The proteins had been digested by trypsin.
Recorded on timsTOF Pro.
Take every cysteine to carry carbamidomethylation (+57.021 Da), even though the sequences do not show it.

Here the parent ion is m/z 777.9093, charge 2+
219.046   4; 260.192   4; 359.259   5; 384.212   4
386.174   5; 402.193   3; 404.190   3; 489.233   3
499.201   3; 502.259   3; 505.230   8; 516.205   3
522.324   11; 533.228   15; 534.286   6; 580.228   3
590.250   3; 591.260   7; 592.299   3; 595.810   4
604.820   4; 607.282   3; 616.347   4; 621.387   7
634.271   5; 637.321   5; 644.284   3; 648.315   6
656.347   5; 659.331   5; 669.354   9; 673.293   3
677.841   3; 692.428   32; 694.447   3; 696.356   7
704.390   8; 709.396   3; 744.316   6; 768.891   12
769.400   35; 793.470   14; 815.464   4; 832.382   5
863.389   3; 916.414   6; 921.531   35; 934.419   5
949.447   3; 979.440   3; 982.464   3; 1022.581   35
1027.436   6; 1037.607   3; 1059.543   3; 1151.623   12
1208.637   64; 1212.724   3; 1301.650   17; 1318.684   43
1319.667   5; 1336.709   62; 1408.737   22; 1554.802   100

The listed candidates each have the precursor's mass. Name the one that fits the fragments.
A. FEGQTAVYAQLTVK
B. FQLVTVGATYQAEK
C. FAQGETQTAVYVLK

Pick C, FAQGETQTAVYVLK. In terms of matched b and y ions, the counts are 4 for A, 3 for B and 19 for C.

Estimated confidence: 99%
Assignments: y2 = 260.19, y3 = 359.26, y4 = 522.32, y5 = 621.39, y6 = 692.43, y7 = 793.47, y8 = 921.53, y9 = 1022.58, y10 = 1151.62, y11 = 1208.64, y11^2 = 604.82, y12 = 1336.71, y13^2 = 704.39, b4 = 404.19, b5 = 533.23, b6 = 634.27, b8 = 863.39, b9 = 934.42, b13 = 1408.74, y11-H2O^2 = 595.81, y12-H2O = 1318.68, y12-NH3 = 1319.67, b4-H2O = 386.17, b5-NH3 = 516.21, b7-H2O = 744.32, b9-H2O = 916.41, prec-H2O^2 = 768.89, prec-NH3^2 = 769.40, prec = 1554.80, internal TQTA = 402.19